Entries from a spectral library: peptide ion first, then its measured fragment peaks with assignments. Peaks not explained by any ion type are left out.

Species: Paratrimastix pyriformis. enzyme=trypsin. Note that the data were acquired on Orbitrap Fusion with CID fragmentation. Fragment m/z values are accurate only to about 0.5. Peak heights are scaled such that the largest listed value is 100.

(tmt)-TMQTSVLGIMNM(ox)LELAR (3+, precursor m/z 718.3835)
246.20	14	y2
359.21	36	y3
434.48	47	a2
488.41	31	y4 or y8-18^2
497.08	17	y8^2
524.35	97	b8^2
580.84	100	b9^2
582.36	22	y10^2
590.34	9	b3
601.28	39	y5
602.29	16	y5 M+1
646.50	20	b10^2
673.29	15	b4-18
691.36	14	b4
748.41	15	y6
776.68	46	b12^2
833.58	18	b13^2
844.31	12	y7-18
862.31	65	y7
877.41	38	b6
878.31	8	b6 M+1
897.72	62	b14^2
954.78	36	b15^2
990.42	81	b7 or b16^2
993.52	41	y8
1047.61	39	b8
1160.80	48	b9
Confidence in the match: confident, 99%

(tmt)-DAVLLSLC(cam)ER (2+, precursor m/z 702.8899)
287.18	4	y2-17
304.40	8	y2
345.24	71	b1
388.28	21	a2
416.25	54	b2
417.17	5	b2 M+1
447.16	22	y3-17
448.28	4	y3-17 M+1
464.24	14	y3
487.29	18	a3
515.31	93	b3
516.34	5	b3 M+1
560.25	8	y4-17
577.20	15	y4
600.38	9	a4
628.43	100	b4
629.40	5	b4 M+1
664.24	56	y5
693.96	90	parent-18^2
741.42	71	b5
742.50	5	b5 M+1
759.45	5	y6-18
777.44	59	y6
810.54	30	b6-18
828.48	44	b6
890.63	99	y7
923.63	42	b7-18
941.67	17	b7
989.74	51	y8
1060.65	83	y9
1061.49	11	y9 M+1
1073.68	4	a8
1101.75	17	b8
1230.78	36	b9
1231.71	4	b9 M+1
Confidence in the match: confident, 99%